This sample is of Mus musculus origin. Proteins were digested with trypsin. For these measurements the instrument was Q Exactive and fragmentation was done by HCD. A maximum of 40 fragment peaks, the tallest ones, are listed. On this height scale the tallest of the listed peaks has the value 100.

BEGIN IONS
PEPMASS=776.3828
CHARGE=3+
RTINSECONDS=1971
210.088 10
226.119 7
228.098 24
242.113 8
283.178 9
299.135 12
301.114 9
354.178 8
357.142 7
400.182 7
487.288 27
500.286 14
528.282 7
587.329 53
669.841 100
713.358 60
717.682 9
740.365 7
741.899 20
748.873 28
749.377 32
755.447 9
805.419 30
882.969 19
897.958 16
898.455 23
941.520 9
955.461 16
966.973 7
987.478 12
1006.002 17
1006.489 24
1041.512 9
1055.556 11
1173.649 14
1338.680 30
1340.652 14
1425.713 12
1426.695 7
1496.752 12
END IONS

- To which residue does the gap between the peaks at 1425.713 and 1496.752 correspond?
  The distance between the peaks is 71.039, which fits the residue mass of alanine (A), 71.037.

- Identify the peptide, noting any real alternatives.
  - ASSATDGQLASPGENGEVRPGQAK (confident)

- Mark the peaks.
  * 228.098 = b3-H2O
* 242.113 = internal-SPG
* 299.135 = b4-H2O
* 301.114 = internal-DGQ
* 354.178 = internal-PGQA
* 400.182 = b5-H2O
* 500.286 = y5
* 528.282 = y10 2+
* 669.841 = y13 2+
* 713.358 = y14 2+
* 740.365 = y15-NH3 2+
* 748.873 = y15 2+
* 749.377 = y15 2+ 13C
* 755.447 = y7
* 805.419 = y16 2+
* 897.958 = y18 2+
* 898.455 = y18 2+ 13C
* 941.520 = y9
* 955.461 = y19 2+
* 1006.002 = y20 2+
* 1041.512 = y21 2+
* 1055.556 = y10
* 1338.680 = y13
* 1425.713 = y14
* 1496.752 = y15

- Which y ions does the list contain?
  y5, y7, y9, y10, y13, y14, y15, y16, y18, y19, y20 and y21.

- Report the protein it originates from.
  Protein kinase C epsilon type (Prkce, P16054), residues 378 to 401.

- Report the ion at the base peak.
  The identity of the m/z 669.841 peak is y13 2+: the last 13 residues (PGENGEVRPGQAK), charge 2+.